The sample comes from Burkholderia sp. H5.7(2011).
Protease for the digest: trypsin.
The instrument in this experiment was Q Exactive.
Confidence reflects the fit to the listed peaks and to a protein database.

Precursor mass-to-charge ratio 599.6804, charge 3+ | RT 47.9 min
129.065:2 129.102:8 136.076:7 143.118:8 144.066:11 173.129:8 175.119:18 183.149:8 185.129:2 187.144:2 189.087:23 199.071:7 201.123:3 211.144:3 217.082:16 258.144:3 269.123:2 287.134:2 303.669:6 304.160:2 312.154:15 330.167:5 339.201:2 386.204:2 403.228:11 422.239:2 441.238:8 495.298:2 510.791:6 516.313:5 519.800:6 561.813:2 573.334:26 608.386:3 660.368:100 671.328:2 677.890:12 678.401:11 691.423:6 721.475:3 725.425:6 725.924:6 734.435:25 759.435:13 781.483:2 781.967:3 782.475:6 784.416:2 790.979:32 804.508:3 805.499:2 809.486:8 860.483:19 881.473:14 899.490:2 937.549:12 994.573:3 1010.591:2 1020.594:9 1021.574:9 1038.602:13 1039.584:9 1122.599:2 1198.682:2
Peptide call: DTLLRPLQTVSGIVER
Assignment confidence: secure, 99%
Other candidates: none close
Modifications: none
Chemical formula: C78H137N23O25
Backbone bonds with an ion: 13 of 15
Stretches of unproven order: D1-T2, P6-L7
Explained peaks:
129.065 2 unknown
129.102 8 unknown
136.076 7 unknown
143.118 8 unknown
144.066 11 unknown
173.129 8 TV-CO internal
175.119 18 y1
183.149 8 PL-CO internal
185.129 2 unknown
187.144 2 unknown
189.087 23 a2
199.071 7 b2-H2O
201.123 3 TV internal
211.144 3 PL internal
217.082 16 b2
258.144 3 SGI internal
269.123 2 unknown
287.134 2 y2-NH3
303.669 6 unknown
304.160 2 y2
312.154 15 b3-H2O
330.167 5 b3
339.201 2 PLQ internal
386.204 2 y3-NH3
403.228 11 y3
422.239 2 unknown
441.238 8 unknown
495.298 2 unknown
510.791 6 b9-H2O^2+
516.313 5 y4
519.800 6 b9^2+
561.813 2 unknown
573.334 26 y5
608.386 3 unknown
660.368 100 y6
671.328 2 unknown
677.890 12 y12^2+
678.401 11 b6-H2O
691.423 6 unknown
721.475 3 unknown
725.425 6 y13-H2O^2+
725.924 6 y13-NH3^2+
734.435 25 y13^2+
759.435 13 y7
781.483 2 unknown
781.967 3 y14-H2O^2+
782.475 6 y14-NH3^2+
784.416 2 unknown
790.979 32 y14^2+
804.508 3 unknown
805.499 2 unknown
809.486 8 b7
860.483 19 y8
881.473 14 unknown
899.490 2 unknown
937.549 12 b8
994.573 3 unknown
1010.591 2 unknown
1020.594 9 b9-H2O
1021.574 9 b9-NH3
1038.602 13 b9
1039.584 9 unknown
1122.599 2 unknown
1198.682 2 y11